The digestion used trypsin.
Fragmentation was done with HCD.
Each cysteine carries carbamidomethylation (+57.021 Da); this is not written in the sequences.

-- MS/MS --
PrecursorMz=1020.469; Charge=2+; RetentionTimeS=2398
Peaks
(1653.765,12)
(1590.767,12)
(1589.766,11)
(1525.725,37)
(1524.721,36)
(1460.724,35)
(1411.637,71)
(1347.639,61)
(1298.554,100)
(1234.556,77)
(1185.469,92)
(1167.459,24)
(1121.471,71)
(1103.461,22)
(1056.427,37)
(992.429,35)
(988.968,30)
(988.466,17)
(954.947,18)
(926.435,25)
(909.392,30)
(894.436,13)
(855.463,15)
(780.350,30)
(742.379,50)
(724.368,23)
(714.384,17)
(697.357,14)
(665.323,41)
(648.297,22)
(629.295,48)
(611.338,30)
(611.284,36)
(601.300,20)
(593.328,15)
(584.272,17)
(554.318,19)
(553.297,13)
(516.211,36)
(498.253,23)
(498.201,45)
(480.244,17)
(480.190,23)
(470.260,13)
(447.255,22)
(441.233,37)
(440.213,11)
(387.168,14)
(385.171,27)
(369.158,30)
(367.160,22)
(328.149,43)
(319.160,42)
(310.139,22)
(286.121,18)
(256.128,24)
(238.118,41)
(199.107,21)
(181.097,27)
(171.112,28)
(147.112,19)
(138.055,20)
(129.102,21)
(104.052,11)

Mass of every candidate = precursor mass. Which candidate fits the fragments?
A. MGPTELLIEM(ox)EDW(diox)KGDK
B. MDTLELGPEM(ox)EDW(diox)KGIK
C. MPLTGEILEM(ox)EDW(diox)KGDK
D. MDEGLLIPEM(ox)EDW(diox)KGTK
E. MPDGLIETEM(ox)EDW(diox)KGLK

Candidate A, MGPTELLIEM(ox)EDW(diox)KGDK. Match counts for b and y ions: 20 for A, 2 for B, 14 for C, 2 for D and 2 for E.

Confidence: strong
Ion assignments:
104.05  imm(M)
129.10  y1-H2O
147.11  y1
171.11  internal PT-CO
181.10  internal PT-H2O
199.11  internal PT
238.12  internal GPT-H2O
256.13  internal GPT
286.12  b3
310.14  internal PTE-H2O
319.16  y3
328.15  internal PTE
369.16  b4-H2O
385.17  internal GPTE
387.17  b4
441.23  internal PTEL
447.26  y4
498.20  b5-H2O
516.21  b5
554.32  internal PTELL
601.30  a6
611.28  b6-H2O
629.30  b6
648.30  y5-NH3
665.32  y5
714.38  a7
724.37  b7-H2O
742.38  b7
780.35  y6
855.46  b8
894.44  y15-CH4SO++
909.39  y7
926.44  y15++
954.95  y16++
988.47  precursor-CH4SO++
988.97  precursor-CH4SO++ M+1
992.43  y8-CH4SO
1056.43  y8
1121.47  y9-CH4SO
1167.46  y9-H2O
1185.47  y9
1234.56  y10-CH4SO
1298.55  y10
1347.64  y11-CH4SO
1411.64  y11
1460.72  y12-CH4SO
1524.72  y12
1525.73  y12 M+1
1589.77  y13-CH4SO
1590.77  y13-CH4SO M+1
1653.77  y13